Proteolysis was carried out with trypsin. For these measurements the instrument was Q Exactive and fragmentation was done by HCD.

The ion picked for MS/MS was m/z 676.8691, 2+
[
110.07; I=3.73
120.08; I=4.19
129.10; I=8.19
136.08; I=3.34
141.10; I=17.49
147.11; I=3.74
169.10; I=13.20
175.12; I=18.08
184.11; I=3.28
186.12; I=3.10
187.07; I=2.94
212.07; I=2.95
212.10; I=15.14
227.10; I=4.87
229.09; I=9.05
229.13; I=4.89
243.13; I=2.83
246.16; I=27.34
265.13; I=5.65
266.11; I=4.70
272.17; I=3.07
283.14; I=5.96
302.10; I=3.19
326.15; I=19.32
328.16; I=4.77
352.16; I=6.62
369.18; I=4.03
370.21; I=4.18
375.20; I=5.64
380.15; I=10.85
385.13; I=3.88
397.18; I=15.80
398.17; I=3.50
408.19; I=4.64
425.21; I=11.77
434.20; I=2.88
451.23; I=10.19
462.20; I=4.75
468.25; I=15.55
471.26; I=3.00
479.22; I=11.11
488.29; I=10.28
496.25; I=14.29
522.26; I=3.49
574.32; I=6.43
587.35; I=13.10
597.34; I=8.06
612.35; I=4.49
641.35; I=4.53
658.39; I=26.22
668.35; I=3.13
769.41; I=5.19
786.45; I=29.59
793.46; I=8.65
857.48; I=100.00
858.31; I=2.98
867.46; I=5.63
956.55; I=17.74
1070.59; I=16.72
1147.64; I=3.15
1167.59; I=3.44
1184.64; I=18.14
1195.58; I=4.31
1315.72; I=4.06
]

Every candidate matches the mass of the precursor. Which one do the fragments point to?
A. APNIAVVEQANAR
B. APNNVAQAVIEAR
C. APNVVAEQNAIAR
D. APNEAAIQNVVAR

Answer: B

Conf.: confident
What each peak is: 141.10: a2+ | 169.10: b2+ | 175.12: y1+ | 184.11: int. PN-CO | 212.10: int. PN | 229.09: int. NN | 229.13: y2-NH3+ | 243.13: int. IE | 246.16: y2+ | 265.13: b3-H2O+ | 266.11: b3-NH3+ | 283.14: b3+ | 326.15: int. PNN | 328.16: int. NNV | 370.21: int. VAQA | 375.20: y3+ | 380.15: b4-NH3+ | 425.21: int. PNNV | 468.25: a5+ | 471.26: y4-NH3+ | 479.22: b5-NH3+ | 488.29: y4+ | 496.25: b5+ | 587.35: y5+ | 641.35: y12++ | 658.39: y6+ | 668.35: parent-NH3++ | 769.41: y7-NH3+ | 786.45: y7+ | 857.48: y8+ | 956.55: y9+ | 1070.59: y10+ | 1184.64: y11+